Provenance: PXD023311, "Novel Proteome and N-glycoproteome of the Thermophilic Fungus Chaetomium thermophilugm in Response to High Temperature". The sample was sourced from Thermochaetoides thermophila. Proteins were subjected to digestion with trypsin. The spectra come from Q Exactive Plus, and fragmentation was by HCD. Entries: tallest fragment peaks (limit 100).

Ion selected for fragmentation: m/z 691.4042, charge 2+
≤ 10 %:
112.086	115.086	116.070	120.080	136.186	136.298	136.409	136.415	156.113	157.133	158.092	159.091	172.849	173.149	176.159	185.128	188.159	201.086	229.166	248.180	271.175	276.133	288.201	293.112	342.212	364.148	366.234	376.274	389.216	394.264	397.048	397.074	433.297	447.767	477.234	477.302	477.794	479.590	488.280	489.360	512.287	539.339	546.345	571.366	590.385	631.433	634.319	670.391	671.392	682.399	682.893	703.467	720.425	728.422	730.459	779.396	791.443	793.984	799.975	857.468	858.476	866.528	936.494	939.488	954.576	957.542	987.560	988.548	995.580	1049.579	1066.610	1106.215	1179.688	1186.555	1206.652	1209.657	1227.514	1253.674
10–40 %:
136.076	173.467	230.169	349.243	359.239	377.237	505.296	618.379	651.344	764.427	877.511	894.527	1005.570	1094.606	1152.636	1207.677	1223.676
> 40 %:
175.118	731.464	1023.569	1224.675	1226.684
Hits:
1) (tmt)-FQLLYEALR (0.99)
Modifications: a TMT 6/10/11-plex tag on the N-terminus
Chemical formula: C63[13C]4H105N14[15N]O16
Intensity explained: 60%
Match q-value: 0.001
From protein: Spermidine synthase-like protein (CTHT_0062570, G0SE62)
Protein's organism: Chaetomium thermophilum
Observed mass: 1380.794 Da
Cleavage: one end was not made by the enzyme
Stretches of unproven order: none
Fragment assignments:
175.118: y1
288.201: y2
359.239: y3
488.280: y4
651.344: y5
764.427: y6
877.511: y7
1005.570: y8
377.237: b1
505.296: b2
618.379: b3
731.464: b4
894.527: b5
1023.569: b6
1094.606: b7
158.092: y1-NH3
271.175: y2-NH3
342.212: y3-NH3
634.319: y5-NH3
987.560: y8-H2O
988.548: y8-NH3
349.243: a1
477.302: a2
590.385: a3
703.467: a4
866.528: a5
1066.610: a7
682.399: parent-H2O(2+)
682.893: parent-NH3(2+)
157.133: int(AL-CO)
185.128: int(AL)
201.086: int(EA)
293.112: int(YE)
364.148: int(YEA)
477.234: int(LYEA)
112.086: imm(R-NH3)
120.080: imm(F)
136.076: imm(Y)
230.169: cleaved tag